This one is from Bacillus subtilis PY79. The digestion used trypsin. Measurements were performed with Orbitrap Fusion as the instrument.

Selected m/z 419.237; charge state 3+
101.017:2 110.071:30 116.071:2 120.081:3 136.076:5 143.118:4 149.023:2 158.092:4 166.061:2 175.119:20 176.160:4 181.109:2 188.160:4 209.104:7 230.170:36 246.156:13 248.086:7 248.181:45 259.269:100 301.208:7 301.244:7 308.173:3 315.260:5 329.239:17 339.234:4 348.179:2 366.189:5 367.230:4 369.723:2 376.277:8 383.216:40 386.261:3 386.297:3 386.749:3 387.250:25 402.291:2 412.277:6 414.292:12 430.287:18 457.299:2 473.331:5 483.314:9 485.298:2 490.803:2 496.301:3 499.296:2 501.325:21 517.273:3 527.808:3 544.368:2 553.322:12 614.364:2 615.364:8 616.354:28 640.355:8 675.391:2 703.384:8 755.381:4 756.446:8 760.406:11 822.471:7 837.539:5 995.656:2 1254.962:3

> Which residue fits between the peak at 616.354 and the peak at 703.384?
The residue mass of serine (S) is 87.032, which matches the gap of 87.030.

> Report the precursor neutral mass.
Computed: 1254.689 Da. Method: (m/z − 1.00728) × 3.

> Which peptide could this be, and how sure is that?
[TMT6plex]-VTADSGIHAR, 0.99

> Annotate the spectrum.
immonium H 110.071, y1-NH3 158.092, y1 175.119, int HA-CO 181.109, int HA 209.104, whole tag 230.170, y2 246.156, a1 301.244, int GIH 308.173, b1 329.239, y3-NH3 366.189, y3 383.216, a2 402.291, b2-H2O 412.277, b2 430.287, a3 473.331, b3-H2O 483.314, y4 496.301, b3 501.325, y5 553.322, b4 616.354, y6 640.355, a5 675.391, b5 703.384, y7 755.381, b6 760.406

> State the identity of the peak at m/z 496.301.
The m/z 496.301 peak is y4, meaning the last 4 residues (IHAR), charge 1+.

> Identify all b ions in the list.
b1, b2, b3, b4, b5 and b6.